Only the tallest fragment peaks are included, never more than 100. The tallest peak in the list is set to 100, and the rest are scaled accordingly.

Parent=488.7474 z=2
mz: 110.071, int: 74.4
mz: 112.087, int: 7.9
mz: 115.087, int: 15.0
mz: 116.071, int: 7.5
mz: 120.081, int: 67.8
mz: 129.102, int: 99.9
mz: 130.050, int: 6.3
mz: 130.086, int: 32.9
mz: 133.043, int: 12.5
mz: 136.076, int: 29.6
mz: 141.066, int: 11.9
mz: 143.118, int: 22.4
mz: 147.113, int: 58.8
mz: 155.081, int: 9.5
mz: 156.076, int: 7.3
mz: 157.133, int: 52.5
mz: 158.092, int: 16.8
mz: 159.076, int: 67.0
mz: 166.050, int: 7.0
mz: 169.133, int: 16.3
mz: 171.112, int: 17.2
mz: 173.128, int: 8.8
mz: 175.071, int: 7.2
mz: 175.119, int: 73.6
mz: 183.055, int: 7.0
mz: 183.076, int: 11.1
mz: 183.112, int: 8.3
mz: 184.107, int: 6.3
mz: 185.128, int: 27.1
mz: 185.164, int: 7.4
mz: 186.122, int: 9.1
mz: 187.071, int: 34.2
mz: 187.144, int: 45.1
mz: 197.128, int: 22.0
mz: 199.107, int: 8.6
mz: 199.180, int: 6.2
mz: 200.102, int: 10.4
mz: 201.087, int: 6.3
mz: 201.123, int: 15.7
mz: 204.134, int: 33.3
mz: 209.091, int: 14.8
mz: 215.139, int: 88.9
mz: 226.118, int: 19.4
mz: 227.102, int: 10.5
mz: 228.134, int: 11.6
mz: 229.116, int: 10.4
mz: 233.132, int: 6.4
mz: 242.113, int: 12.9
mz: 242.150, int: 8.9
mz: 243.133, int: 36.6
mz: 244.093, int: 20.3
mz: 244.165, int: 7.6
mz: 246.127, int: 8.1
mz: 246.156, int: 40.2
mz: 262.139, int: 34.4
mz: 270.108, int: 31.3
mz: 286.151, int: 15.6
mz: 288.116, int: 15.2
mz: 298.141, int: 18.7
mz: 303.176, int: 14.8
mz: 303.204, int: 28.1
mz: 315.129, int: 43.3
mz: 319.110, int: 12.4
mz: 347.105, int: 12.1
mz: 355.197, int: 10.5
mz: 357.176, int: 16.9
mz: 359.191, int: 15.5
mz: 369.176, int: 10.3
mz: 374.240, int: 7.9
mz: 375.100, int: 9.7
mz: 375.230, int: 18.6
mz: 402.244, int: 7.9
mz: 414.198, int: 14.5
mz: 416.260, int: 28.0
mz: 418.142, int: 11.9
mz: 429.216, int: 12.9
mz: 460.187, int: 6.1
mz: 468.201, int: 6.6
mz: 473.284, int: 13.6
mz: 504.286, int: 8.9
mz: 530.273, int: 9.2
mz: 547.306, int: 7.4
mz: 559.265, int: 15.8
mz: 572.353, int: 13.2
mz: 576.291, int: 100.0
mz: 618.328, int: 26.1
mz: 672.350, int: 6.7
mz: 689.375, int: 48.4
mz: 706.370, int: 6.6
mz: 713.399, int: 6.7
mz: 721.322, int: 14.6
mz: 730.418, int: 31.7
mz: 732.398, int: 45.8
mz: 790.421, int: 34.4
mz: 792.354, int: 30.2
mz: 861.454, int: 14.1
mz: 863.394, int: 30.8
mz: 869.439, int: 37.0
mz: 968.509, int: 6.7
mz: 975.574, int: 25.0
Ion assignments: 175.119: y1, 303.176: y2, 416.260: y3, 576.291: y4, 689.375: y5, 790.421: y6, 861.454: y7, 187.071: b2, 288.116: b3, 158.092: y1-NH3, 286.151: y2-NH3, 559.265: y4-NH3, 672.350: y5-NH3, 270.108: b3-H2O, 159.076: a2, 112.087: imm(R-NH3), 133.043: imm(C(cam))
ID: DATLC(+57.02)IQR (prob. 99%)
Mods: carbamidomethylation on C5
Precursor mass error: -0.5 ppm
Explained intensity: 24%
Cleavages seen: 7 of 7
From protein: Protein abnormal spindle (LOC118263978, A0A9R0CX27)
Stretches of unproven order: none

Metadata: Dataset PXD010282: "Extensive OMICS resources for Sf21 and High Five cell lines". Organisms in this study: Spodoptera frugiperda and Trichoplusia ni. Conditions of this sample: strain: Sf21; material: cells; extract: tryptic peptides, high pH reversed-phase prefractionated; method: MaxQuant Andromeda peak list, HCD FTMS. Proteolysis was carried out with trypsin. Peaks come from MaxQuant's processed lists, in which most multiply charged fragments are given as 1+.